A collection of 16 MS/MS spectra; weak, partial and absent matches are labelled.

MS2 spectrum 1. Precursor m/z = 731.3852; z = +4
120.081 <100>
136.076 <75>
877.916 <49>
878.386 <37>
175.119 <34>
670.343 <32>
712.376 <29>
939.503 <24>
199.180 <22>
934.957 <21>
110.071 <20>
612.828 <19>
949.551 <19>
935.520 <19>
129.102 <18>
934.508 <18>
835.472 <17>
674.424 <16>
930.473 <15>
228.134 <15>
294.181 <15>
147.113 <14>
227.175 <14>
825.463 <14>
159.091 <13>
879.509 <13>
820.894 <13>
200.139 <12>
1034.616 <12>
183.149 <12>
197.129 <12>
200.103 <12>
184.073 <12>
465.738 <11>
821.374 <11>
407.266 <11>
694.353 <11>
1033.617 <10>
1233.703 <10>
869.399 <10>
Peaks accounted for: imm. F = 120.081, imm. Y = 136.076, y13²⁺ = 877.916, y1 = 175.119, y10²⁺ = 670.343, b7 = 712.376, b9 = 939.503, int LI-CO = 199.180, imm. H = 110.071, y9²⁺ = 612.828, int IN = 228.134, int LI = 227.175, b8 = 825.463, imm. W = 159.091, y12²⁺ = 820.894, int IN-CO = 200.139, y5 = 694.353, y13-NH3²⁺ = 869.399
Putative peptide: YGHLGLAINLINWDDRFNLYNIER picked at isotope +3
Match probability: 90%
Explained intensity: 60%; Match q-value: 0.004; From protein: ATP-dependent RNA helicase dhh1 (drh-10, Q7S5D9); Organism: Neurospora crassa; Precursor neutral mass: 2921.512 Da (M+3 peak)

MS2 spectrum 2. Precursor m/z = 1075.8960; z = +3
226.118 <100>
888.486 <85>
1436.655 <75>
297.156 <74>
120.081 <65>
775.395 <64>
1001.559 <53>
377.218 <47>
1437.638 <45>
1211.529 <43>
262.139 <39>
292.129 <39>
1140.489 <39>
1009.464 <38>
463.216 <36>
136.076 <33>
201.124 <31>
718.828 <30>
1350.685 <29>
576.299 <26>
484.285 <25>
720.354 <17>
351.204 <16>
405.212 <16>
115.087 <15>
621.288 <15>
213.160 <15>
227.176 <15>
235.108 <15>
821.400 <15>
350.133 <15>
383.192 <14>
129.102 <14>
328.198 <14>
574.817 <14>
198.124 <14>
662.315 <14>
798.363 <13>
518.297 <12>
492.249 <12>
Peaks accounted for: int PQ = 226.118, b9 = 888.486, y13 = 1436.655, int PQA = 297.156, imm. F = 120.081, b8 = 775.395, b10 = 1001.559, a4 = 377.218, y11 = 1211.529, y2 = 262.139, b3 = 292.129, y10 = 1140.489, y9 = 1009.464, int IFSD = 463.216, imm. Y = 136.076, int TV = 201.124, y13²⁺ = 718.828, b13 = 1350.685, y6 = 720.354, b4 = 405.212, y5 = 621.288, int LV = 213.160, int LI = 227.176, b2 = 235.108, y7 = 821.400, int FSD = 350.133, y1-H2O = 129.102, int PQ-CO = 198.124, b5 = 518.297, y4 = 492.249
Putative peptide: YAGLIDAAIIFSDILVIPQAMGMTVEMVDK picked at isotope +1
Match probability: 99%
Explained intensity: 85%; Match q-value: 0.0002; From protein: Uroporphyrinogen decarboxylase (NCU02771, Q7SE23); Organism: Neurospora crassa; Precursor neutral mass: 3224.666 Da (M+1 peak)

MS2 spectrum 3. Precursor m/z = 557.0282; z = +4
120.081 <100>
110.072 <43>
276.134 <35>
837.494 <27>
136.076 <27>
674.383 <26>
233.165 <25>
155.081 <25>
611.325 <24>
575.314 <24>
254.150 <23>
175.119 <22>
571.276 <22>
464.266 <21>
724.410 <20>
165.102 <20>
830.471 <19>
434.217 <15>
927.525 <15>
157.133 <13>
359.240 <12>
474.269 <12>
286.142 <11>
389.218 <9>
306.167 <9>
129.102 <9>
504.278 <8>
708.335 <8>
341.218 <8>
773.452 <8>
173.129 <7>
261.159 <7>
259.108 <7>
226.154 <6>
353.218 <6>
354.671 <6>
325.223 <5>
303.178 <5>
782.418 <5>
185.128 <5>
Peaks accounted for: imm. F = 120.081, imm. H = 110.072, imm. Y = 136.076, a2 = 233.165, y1 = 175.119, y5 = 571.276, y4 = 434.217, y5²⁺ = 286.142, y6 = 708.335, b2 = 261.159, y6²⁺ = 354.671, y3 = 303.178
Putative peptide: FLTGIRPQEYYFHHMAGR picked at isotope +2
Match probability: 85%
Explained intensity: 42%; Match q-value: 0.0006; From protein: DNA-directed RNA polymerase subunit (NCU01638, F5HFM2); Organism: Neurospora crassa; Precursor neutral mass: 2224.084 Da (M+2 peak)

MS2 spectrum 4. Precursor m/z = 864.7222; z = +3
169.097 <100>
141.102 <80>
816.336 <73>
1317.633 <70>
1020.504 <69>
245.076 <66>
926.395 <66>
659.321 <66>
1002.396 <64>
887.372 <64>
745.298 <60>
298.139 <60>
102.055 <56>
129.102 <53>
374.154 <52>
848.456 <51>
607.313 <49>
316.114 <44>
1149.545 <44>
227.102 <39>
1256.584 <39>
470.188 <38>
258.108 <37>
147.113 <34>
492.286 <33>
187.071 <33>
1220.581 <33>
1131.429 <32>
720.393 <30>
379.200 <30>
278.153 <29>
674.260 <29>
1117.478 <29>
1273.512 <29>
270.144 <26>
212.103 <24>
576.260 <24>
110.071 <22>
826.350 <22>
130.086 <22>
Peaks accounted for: int AP = 169.097, int AP-CO = 141.102, b8 = 816.336, y13 = 1317.633, y10 = 1020.504, int ED = 245.076, y13²⁺ = 659.321, b10 = 1002.396, b9 = 887.372, b7 = 745.298, int PAE = 298.139, imm. E = 102.055, y1-H2O = 129.102, y8 = 848.456, y5 = 607.313, int ADE = 316.114, y11 = 1149.545, b4-H2O = 470.188, int ADA = 258.108, y1 = 147.113, y4 = 492.286, int DA = 187.071, y12 = 1220.581, b11 = 1131.429, y6 = 720.393, y3 = 379.200, y2 = 278.153, b6 = 674.260, b13 = 1273.512, y1-NH3 = 130.086
Putative peptide: KEDDADAAADEAAPAEGDGAIDLTMK picked at isotope +2
Match probability: 99%
Explained intensity: 81%; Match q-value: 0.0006; From protein: Eukaryotic translation initiation factor 2 beta subunit (NCU04640, V5IMJ8); Organism: Neurospora crassa; Precursor neutral mass: 2591.145 Da (M+2 peak)

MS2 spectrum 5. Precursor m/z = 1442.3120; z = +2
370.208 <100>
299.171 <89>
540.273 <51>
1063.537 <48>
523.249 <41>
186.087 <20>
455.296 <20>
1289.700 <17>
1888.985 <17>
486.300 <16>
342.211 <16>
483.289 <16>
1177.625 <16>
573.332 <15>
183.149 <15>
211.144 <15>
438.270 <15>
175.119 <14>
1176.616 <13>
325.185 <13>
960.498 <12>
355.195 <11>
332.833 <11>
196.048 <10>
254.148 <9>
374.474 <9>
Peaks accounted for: b4 = 370.208, b3 = 299.171, y9 = 1063.537, int NA = 186.087, a5 = 455.296, y11 = 1289.700, y17 = 1888.985, y4 = 486.300, a4 = 342.211, b5 = 483.289, y10 iso1 = 1177.625, y5 = 573.332, int PL-CO = 183.149, int PL = 211.144, y1 = 175.119, y10 = 1176.616
Putative peptide: ALNALSTPLITELNAALLSFQQSPTIR picked at isotope +1
Match probability: 90%
Explained intensity: 71%; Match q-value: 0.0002; From protein: Probable enoyl-CoA hydratase, mitochondrial (NCU06448, Q7RYW9); Organism: Neurospora crassa; Precursor neutral mass: 2882.609 Da (M+1 peak)

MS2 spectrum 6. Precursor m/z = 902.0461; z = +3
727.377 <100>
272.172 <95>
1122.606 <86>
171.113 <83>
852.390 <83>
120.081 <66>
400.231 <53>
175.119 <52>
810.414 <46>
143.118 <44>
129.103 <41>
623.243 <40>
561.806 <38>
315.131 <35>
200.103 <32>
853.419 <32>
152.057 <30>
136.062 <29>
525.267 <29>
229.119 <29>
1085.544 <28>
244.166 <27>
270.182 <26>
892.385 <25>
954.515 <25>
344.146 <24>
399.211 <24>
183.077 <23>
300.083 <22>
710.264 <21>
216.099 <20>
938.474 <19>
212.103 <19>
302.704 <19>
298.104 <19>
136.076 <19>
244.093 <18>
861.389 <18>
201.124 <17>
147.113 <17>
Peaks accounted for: y6 = 727.377, y2 = 272.172, imm. F = 120.081, y3 = 400.231, y1 = 175.119, y7-H3PO4 = 810.414, b3 = 315.131, b2 = 200.103, y9-H3PO4 = 1085.544, b2-NH3 = 183.077, y8-H3PO4 = 938.474, b3-NH3 = 298.104
Putative peptide: AQDPDTTM(+15.99)EGESQLFQT(+79.97)PTEQPR picked at isotope +2
Match probability: 85%
Explained intensity: 39%; From protein: U3 snoRNA associated (NCU07551, Q7S2Z8); Organism: Neurospora crassa; Precursor neutral mass: 2703.116 Da (M+2 peak)

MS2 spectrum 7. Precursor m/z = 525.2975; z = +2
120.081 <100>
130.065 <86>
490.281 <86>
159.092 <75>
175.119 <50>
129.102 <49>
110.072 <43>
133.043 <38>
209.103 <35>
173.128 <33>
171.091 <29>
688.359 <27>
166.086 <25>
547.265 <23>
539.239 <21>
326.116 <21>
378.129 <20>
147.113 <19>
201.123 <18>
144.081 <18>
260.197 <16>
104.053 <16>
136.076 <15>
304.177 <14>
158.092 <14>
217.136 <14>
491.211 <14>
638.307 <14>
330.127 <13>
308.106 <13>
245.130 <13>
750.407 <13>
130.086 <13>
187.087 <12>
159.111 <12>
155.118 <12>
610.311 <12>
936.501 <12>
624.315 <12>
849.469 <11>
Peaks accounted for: imm. F = 120.081, y1-H2O = 129.102, a2 = 173.128, int N(+0.98)DF = 378.129, y1 = 147.113, b2 = 201.123, y2 = 260.197, int N(+0.98)DFL = 491.211, int VN(+0.98)D = 330.127, y6 = 750.407, y1-NH3 = 130.086, y8 = 936.501, y7 = 849.469
Putative peptide: LSVN(+0.98)DFLIK
Match probability: 85%
Precursor error: -0.0 ppm; Explained intensity: 31%; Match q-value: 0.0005; From protein: Dihydrolipoyllysine-residue acetyltransferase component of pyruvate dehydrogenase complex, mitochondrial (mrp-3, P20285); Organism: Neurospora crassa; Precursor neutral mass: 1048.580 Da

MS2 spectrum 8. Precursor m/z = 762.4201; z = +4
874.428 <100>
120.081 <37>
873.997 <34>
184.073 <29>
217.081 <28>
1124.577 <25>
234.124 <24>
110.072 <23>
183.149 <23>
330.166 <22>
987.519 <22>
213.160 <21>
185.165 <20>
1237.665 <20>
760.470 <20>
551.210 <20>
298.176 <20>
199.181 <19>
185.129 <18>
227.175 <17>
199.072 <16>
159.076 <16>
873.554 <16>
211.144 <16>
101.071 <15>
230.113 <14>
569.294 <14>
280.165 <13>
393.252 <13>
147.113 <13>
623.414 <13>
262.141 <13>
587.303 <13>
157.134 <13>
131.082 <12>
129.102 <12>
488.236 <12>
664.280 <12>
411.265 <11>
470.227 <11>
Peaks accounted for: y7 = 874.428, y15²⁺ = 873.997, int SE = 217.081, y9 = 1124.577, imm. H = 110.072, int PL-CO = 183.149, int SEL = 330.166, y8 = 987.519, int LV = 213.160, int LV-CO = 185.165, y10 = 1237.665, y4 = 551.210, int PLS = 298.176, int IL-CO = 199.181, int LA = 185.129, int IL = 227.175, int SE-H2O = 199.072, b2 = 159.076, int PL = 211.144, imm. Q = 101.071, int TQ = 230.113, b6-H2O = 569.294, int PLS-H2O = 280.165, y1 = 147.113, int PLSIVL = 623.414, y2 = 262.141, b6 = 587.303, int LA-CO = 157.134, a2 = 131.082, y1-H2O = 129.102, b5 = 488.236, b5-H2O = 470.227
Putative peptide: GTSELVILAADTQPLSIVLHIPLLC(+57.02)EDK picked at isotope +1
Match probability: 90%
Explained intensity: 80%; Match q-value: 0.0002; From protein: H/ACA ribonucleoprotein complex subunit 2 (NCU01331, Q1K7U2); Organism: Neurospora crassa; Precursor neutral mass: 3045.651 Da (M+1 peak)

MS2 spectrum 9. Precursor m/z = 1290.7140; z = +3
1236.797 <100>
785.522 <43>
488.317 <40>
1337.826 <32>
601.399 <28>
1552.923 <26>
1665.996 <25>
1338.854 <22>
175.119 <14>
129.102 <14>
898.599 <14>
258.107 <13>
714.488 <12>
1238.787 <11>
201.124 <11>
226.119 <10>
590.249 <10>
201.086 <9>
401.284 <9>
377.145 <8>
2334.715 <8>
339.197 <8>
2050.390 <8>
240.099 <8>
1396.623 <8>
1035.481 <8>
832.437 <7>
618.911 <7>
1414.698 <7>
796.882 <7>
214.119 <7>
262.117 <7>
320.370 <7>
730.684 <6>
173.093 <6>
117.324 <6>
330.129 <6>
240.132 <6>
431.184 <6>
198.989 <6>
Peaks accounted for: y11 = 1236.797, y7 = 785.522, y4 = 488.317, y12 = 1337.826, y5 = 601.399, y14 = 1552.923, y15 = 1665.996, y1 = 175.119, y8 = 898.599, int EQ = 258.107, y6 = 714.488, int TV = 201.124, int PQ = 226.119, b2 = 201.086, y3 = 401.284, int NFD = 377.145, int EQ-H2O = 240.099, y11²⁺ = 618.911, int VN = 214.119, int NF = 262.117, a2 = 173.093, b3 = 330.129
Putative peptide: AEEQKPTATVSTAVNFDNVTVLSQTPQLIALLSIIR picked at isotope +2
Match probability: 60%
Competing matches: AEEQ(+0.98)KPTATVSTAVNFDNVTVLSQTPQLIALLSIIR picked at isotope +1 (prob. 20%)
Precursor neutral mass: 3869.120 Da (M+2 peak)

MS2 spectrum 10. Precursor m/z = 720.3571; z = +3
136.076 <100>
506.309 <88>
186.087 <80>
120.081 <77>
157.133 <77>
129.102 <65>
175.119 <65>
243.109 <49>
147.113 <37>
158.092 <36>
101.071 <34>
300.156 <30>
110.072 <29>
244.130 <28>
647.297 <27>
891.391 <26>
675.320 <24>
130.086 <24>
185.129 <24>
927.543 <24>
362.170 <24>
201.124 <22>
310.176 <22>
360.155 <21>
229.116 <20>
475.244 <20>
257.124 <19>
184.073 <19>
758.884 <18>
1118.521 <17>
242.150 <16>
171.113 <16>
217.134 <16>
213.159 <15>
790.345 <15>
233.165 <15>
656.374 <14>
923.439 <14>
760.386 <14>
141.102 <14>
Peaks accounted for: imm. Y = 136.076, b2 = 186.087, y1 = 175.119, b3 = 243.109, a2 = 158.092, imm. Q = 101.071, imm. H = 110.072, y7 = 891.391, y5 = 675.320, y3 = 475.244, y9 = 1118.521, int AGL = 242.150, y6 = 790.345
Putative peptide: NAGLVESIQQNLTDAEHYR picked at isotope +1
Match probability: 90%
Explained intensity: 39%; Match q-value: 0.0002; From protein: SCD domain-containing protein (NCU01247, Q7RVT5); Organism: Neurospora crassa; Precursor neutral mass: 2158.049 Da (M+1 peak)

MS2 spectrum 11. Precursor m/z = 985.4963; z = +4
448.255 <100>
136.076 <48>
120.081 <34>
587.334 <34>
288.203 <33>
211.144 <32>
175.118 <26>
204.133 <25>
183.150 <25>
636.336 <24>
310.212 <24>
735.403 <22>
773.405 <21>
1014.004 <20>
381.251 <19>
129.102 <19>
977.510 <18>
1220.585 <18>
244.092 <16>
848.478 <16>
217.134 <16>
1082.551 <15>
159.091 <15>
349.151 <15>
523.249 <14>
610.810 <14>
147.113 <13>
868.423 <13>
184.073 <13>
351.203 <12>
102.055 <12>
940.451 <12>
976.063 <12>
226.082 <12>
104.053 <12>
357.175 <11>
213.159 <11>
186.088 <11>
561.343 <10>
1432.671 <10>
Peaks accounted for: y4 = 448.255, imm. Y = 136.076, imm. F = 120.081, int IP = 211.144, y2 = 204.133, int IP-CO = 183.150, b6 = 636.336, int PVI = 310.212, b7 = 735.403, y18²⁺ = 1014.004, y1-H2O = 129.102, int EN = 244.092, b8 = 848.478, int YGQ = 349.151, b5 = 523.249, y1 = 147.113, y3 = 351.203, imm. E = 102.055, y17²⁺ = 940.451, int EN-H2O = 226.082, imm. M = 104.053, int LEN = 357.175, int VI = 213.159, int GQ = 186.088, y5 = 561.343
Putative peptide: DPNPVIVLENELMYGQVFPMSEAAQKDDFVIPFGK picked at isotope +1
Match probability: 85%
Explained intensity: 67%; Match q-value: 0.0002; From protein: Pyruvate dehydrogenase E1 component subunit beta (ace-3, Q1K937); Organism: Neurospora crassa; Precursor neutral mass: 3937.956 Da (M+1 peak)

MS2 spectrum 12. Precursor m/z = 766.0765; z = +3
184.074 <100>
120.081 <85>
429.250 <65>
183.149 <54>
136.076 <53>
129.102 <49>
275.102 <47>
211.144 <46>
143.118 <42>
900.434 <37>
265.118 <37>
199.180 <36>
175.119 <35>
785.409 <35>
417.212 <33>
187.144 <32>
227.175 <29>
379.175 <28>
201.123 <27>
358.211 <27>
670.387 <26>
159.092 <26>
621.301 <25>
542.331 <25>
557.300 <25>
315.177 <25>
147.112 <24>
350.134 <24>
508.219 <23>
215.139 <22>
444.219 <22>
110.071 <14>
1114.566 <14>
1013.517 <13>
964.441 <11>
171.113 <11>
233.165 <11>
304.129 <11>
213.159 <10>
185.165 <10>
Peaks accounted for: imm. F = 120.081, int PIFA = 429.250, imm. Y = 136.076, b2-H2O = 275.102, a2 = 265.118, y1 = 175.119, y7-CH4SO = 785.409, y3 = 379.175, int PIF = 358.211, y6-CH4SO = 670.387, y5 = 621.301, int PIFAI = 542.331, y5-CH4SO = 557.300, y3-CH4SO = 315.177, b3 = 350.134, y4 = 508.219, y4-CH4SO = 444.219, y10-CH4SO = 1114.566, y8 = 964.441
Putative peptide: EYGIPIFAILTLDDIIEGM(+15.99)R picked at isotope +1
Match probability: 70%
Precursor neutral mass: 2295.208 Da (M+1 peak)

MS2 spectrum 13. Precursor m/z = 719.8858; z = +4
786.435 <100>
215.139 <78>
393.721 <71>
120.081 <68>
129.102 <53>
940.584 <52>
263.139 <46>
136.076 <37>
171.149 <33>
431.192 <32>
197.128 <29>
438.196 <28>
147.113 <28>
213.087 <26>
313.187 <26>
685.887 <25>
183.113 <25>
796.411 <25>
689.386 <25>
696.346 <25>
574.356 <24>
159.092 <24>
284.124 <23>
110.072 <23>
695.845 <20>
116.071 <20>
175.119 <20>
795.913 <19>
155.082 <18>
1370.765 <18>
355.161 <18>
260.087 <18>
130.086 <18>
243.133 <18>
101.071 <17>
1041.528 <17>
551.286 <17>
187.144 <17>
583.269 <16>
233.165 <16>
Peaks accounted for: y8 = 786.435, y8²⁺ = 393.721, y1-H2O = 129.102, imm. Y = 136.076, a2 = 171.149, y1 = 147.113, b3 = 313.187, b14²⁺ iso1 = 796.411, y7 = 689.386, y6 = 574.356, imm. W = 159.092, int PDA = 284.124, imm. H = 110.072, b14²⁺ = 795.913, int PDAA = 355.161, y1-NH3 = 130.086
Putative peptide: VVNYWLLHNGHSIGIGDTIPDAATIAK picked at isotope +1
Match probability: 55%
Precursor neutral mass: 2875.514 Da (M+1 peak)

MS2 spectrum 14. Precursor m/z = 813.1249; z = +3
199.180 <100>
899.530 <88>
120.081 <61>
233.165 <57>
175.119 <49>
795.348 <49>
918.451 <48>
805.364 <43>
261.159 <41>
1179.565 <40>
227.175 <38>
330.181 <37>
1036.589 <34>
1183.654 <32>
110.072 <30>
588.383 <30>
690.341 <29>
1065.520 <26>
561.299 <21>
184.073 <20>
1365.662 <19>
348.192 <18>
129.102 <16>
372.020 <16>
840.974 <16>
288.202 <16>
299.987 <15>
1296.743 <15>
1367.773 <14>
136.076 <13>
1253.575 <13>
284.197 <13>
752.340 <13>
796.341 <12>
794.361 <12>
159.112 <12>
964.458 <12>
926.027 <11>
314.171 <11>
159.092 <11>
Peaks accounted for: a2 = 199.180, y8 = 899.530, imm. F = 120.081, int IF-CO = 233.165, y1 = 175.119, int IF = 261.159, b2 = 227.175, y9 = 1036.589, y10 = 1183.654, imm. H = 110.072, y5 = 588.383, y15²⁺ = 840.974, y11 = 1296.743, y12 = 1367.773, b3 = 284.197, y17²⁺ = 926.027, int IAE = 314.171
Putative peptide: LLGSGSAGIAELAIFHPVDTIAKR picked at isotope +1
Match probability: 90%
Explained intensity: 56%; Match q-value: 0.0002; From protein: Mitochondrial carrier protein (NCU03561, Q1K4V9); Organism: Neurospora crassa; Precursor neutral mass: 2436.353 Da (M+1 peak)

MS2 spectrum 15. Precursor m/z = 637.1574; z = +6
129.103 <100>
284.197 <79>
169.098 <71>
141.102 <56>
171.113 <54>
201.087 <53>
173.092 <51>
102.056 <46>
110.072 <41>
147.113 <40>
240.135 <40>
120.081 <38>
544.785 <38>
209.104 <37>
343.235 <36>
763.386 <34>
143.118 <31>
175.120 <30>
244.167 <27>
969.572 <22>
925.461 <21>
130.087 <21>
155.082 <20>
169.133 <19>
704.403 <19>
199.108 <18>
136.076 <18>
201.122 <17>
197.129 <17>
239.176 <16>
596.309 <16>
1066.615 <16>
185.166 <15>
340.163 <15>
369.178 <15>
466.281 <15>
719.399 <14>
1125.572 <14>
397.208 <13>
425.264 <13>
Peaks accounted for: y1-H2O = 129.103, y5-NH3²⁺ = 284.197, b2 = 201.087, a2 = 173.092, imm. E = 102.056, y1 = 147.113, int APA = 240.135, y3 = 343.235, y9 = 969.572, b9 = 925.461, y1-NH3 = 130.087, y14²⁺ = 704.403, int PANG = 340.163, int EAPA = 369.178, int PVEA = 397.208
Putative peptide: AEAEKPVEAPAPAAEEEVKS(+79.97)PGAAPANGVAADQKLPVK picked at isotope +1
Match probability: 60%
Precursor neutral mass: 3816.901 Da (M+1 peak)

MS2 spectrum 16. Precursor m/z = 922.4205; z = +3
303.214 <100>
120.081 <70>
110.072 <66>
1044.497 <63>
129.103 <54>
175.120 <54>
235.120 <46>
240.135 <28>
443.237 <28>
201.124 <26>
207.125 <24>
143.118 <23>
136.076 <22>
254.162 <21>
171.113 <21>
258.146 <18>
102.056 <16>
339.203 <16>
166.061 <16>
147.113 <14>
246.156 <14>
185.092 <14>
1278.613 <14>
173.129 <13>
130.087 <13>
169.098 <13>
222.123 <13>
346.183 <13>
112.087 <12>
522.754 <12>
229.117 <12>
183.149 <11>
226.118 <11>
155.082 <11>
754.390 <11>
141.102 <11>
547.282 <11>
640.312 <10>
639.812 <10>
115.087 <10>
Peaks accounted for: y2 = 303.214, imm. F = 120.081, imm. H = 110.072, y9 = 1044.497, y1 = 175.120, int PH = 235.120, b3-H2O = 240.135, int LS = 201.124, int PH-CO = 207.125, a2 = 143.118, b2 = 171.113, b3 = 258.146, imm. E = 102.056, b4-H2O = 339.203, y11 = 1278.613, int LS-CO = 173.129, imm. R-NH3 = 112.087, y9²⁺ = 522.754, int EV = 229.117, int PG = 155.082, y4 = 547.282, y11²⁺ iso1 = 640.312, y11²⁺ = 639.812
Putative peptide: GLSVFSKQS(+79.97)EDEVPHPGVEDEDKR picked at isotope +1
Match probability: 45%
Competing matches: GLSVFS(+79.97)KQSEDEVPHPGVEDEDKR picked at isotope +1 (prob. 40%)
From protein: Phospholipid-transporting ATPase (NCU07443, Q7SF11); Organism: Neurospora crassa; Precursor neutral mass: 2764.240 Da (M+1 peak)

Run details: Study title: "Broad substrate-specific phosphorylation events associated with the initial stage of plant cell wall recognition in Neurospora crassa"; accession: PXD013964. Taxon: Neurospora crassa. Protease: trypsin. Acquisition was done on Q Exactive.